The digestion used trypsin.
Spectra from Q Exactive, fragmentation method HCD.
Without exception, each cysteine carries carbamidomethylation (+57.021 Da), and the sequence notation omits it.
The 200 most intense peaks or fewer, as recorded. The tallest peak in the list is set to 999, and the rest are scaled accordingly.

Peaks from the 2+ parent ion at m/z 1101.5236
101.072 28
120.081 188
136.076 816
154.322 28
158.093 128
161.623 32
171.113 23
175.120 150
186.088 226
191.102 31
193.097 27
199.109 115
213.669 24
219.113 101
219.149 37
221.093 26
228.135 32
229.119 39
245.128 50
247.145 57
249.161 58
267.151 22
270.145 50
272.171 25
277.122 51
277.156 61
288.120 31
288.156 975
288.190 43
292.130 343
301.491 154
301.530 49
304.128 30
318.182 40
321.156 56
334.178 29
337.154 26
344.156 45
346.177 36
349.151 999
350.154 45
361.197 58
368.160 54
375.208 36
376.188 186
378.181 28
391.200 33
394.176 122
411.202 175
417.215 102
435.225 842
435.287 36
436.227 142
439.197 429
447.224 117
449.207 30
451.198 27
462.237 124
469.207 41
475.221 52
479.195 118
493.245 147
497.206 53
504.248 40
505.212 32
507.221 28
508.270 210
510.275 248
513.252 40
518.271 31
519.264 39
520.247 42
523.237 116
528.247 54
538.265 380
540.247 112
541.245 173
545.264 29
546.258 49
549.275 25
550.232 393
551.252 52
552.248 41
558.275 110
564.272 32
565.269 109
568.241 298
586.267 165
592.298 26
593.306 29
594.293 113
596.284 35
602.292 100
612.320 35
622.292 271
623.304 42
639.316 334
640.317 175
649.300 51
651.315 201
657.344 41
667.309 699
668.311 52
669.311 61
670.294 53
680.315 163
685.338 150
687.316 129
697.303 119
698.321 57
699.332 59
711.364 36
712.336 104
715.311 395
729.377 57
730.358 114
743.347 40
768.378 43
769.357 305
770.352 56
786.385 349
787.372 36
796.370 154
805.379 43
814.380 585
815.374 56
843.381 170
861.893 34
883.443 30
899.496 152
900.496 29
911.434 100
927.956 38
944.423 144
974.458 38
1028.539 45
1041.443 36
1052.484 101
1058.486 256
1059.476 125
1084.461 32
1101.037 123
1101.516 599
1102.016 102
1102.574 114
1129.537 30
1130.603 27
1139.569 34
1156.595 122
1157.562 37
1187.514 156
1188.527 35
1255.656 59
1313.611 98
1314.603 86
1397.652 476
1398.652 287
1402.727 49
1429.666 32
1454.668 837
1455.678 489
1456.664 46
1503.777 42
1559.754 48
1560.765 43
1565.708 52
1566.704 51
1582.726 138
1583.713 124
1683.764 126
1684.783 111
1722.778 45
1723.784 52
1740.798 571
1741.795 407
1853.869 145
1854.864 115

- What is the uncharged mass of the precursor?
  Evaluating 2 × (m/z − 1.00728) gives 2201.033 Da.

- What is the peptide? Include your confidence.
  NAYIGTQGPLENTYGDFWR, 90%

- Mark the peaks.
  175.120  y1+
361.197  y2+
508.270  y3+
623.304  y4+
680.315  y5+
843.381  y6+
944.423  y7+
1058.486  y8+
1187.514  y9+
1397.652  y11+
699.332  y11++
1454.668  y12+
1582.726  y13+
1683.764  y14+
1740.798  y15+
1853.869  y16+
186.088  b2+
349.151  b3+
462.237  b4+
519.264  b5+
805.379  b8+
1041.443  y8-NH3+
1565.708  y13-NH3+
1722.778  y15-H2O+
1723.784  y15-NH3+
861.893  y15-H2O++
602.292  b6-H2O+
730.358  b7-H2O+
787.372  b8-H2O+
158.093  a2+
321.156  a3+
1101.516  precursor++
334.178  int YIG
344.156  int GTQG
435.225  int YIGT
101.072  imm. Q
120.081  imm. F
136.076  imm. Y
350.154  b3+ iso1
436.227  int YIGT iso1
1102.016  precursor++ iso1
1188.527  y9+ iso1
1398.652  y11+ iso1
1455.678  y12+ iso1
1566.704  y13-NH3+ iso1
1741.795  y15+ iso1
1854.864  y16+ iso1

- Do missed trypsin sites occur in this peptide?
  No, none.

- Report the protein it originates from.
  Tyrosine-protein phosphatase non-receptor type 9 (PTPN9, A0A8V0ZCL5, Gallus gallus), residues 377 to 395.

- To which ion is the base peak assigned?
  m/z 349.151 is identified as b3+, representing the first 3 residues (NAY), charge 1+.

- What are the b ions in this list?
  b2, b3, b4, b5 and b8.